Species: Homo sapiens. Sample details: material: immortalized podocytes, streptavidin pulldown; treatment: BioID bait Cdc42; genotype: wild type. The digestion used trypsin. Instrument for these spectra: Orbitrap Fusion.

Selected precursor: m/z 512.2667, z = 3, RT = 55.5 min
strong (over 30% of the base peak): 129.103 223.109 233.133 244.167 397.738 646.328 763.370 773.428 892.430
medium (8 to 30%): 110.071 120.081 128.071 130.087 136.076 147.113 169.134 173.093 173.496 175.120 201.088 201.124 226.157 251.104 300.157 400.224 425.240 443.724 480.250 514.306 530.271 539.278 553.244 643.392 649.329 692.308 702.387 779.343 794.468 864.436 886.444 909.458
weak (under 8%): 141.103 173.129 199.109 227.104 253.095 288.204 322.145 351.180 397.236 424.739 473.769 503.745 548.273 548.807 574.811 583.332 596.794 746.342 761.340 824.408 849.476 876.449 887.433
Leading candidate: (fo)-SQRYESLKGVDPK
ID confidence: 55%
Next best: S(fo)QRYESLKGVDPK, probability 20%; anything else, probability 25%
The fragments leave the site open.
Observed mass: 1533.778 Da
Fragment ions under the best match:
- y1, 147.113
- y2, 244.167
- y6, 643.392
- b5, 692.308
- b6, 779.343
- b7, 892.430
- b9++, 539.278
- b11++, 646.328
- y1-H2O, 129.103
- y1-NH3, 130.087
- y2-H2O, 226.157
- b6-H2O, 761.340
- b9-H2O++, 530.271
- a7, 864.436
- internal-KGVD, 400.224
- immonium Y, 136.076